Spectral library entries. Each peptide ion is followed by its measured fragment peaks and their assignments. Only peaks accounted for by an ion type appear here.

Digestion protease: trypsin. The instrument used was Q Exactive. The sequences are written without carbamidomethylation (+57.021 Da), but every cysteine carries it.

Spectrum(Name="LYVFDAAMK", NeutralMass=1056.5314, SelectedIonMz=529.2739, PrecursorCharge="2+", data=[(120.081, 56, "imm. F"), (129.103, 41, "y(1)-18"), (130.087, 13, "y(1)-17"), (136.076, 100, "imm. Y"), (147.113, 23, "y(1)"), (249.160, 71, "a(2)"), (258.109, 7, "int. DAA"), (277.155, 24, "b(2)"), (278.154, 17, "y(2)"), (334.138, 8, "int. FDA"), (349.191, 8, "y(3)"), (362.171, 6, "int. VFD"), (405.174, 8, "int. FDAA"), (420.228, 13, "y(4)"), (433.209, 5, "int. VFDA"), (535.255, 8, "y(5)"), (682.324, 21, "y(6)"), (781.392, 25, "y(7)"), (944.453, 6, "y(8)")])
Confidence: 0.99

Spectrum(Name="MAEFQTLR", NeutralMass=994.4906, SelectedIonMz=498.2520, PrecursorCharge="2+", data=[(120.081, 35, "imm. F"), (173.092, 9, "int. AE-28"), (175.090, 100, "a(2)"), (175.118, 53, "y(1)"), (187.144, 3, "int. TL-28"), (197.128, 3, "int. TL-18"), (201.088, 16, "int. AE"), (203.085, 52, "b(2)"), (215.139, 9, "int. TL"), (271.176, 6, "y(2)-17"), (276.135, 6, "int. FQ"), (288.202, 9, "y(2)"), (332.127, 16, "b(3)"), (371.240, 10, "y(3)-18"), (389.252, 19, "y(3)"), (500.285, 8, "y(4)-17"), (517.309, 24, "y(4)"), (664.378, 55, "y(5)"), (775.407, 6, "y(6)-18"), (776.400, 6, "y(6)-17"), (793.422, 61, "y(6)"), (864.459, 52, "y(7)")])
Confidence: 0.99